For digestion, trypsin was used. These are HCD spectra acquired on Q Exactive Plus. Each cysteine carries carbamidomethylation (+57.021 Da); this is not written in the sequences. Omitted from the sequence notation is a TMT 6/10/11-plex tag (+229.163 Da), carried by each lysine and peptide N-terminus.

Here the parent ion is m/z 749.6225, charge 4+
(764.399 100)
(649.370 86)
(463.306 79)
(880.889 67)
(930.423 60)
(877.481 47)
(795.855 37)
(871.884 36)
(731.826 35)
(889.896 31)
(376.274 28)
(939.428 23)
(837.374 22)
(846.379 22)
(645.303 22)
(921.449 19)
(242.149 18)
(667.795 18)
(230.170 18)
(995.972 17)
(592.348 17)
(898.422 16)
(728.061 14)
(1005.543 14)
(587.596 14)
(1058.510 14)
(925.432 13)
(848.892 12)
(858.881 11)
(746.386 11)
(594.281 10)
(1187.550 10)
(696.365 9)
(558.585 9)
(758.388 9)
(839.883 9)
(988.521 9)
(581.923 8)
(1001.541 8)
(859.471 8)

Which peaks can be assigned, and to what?
y1 at 376.274, y2 at 463.306, y3 at 592.348, y4 at 649.370, y5 at 764.399, y6 at 877.481, y7 at 1005.543, b4 at 645.303, b5 at 758.388, b6 at 921.449, b7 at 1058.510, b8 at 1187.550, b8++ at 594.281, b9++ at 667.795, b10++ at 731.826, b11++ at 795.855, b12++ at 846.379, b13++ at 889.896, b14++ at 939.428, b15++ at 995.972, y5-H2O at 746.386, y6-H2O at 859.471, y7-NH3 at 988.521, b12-H2O++ at 837.374, b13-H2O++ at 880.889, b14-H2O++ at 930.423, int(IQ) at 242.149, tag ion at 230.170

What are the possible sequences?
1. EGNDLYHEM(ox)QQTSVIQLDGESK | confident

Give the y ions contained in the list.
y1, y2, y3, y4, y5, y6 and y7.

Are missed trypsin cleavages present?
Zero missed sites.

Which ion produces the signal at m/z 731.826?
m/z 731.826 is b10++: the first 10 residues (EGNDLYHEMQ), charge 2+.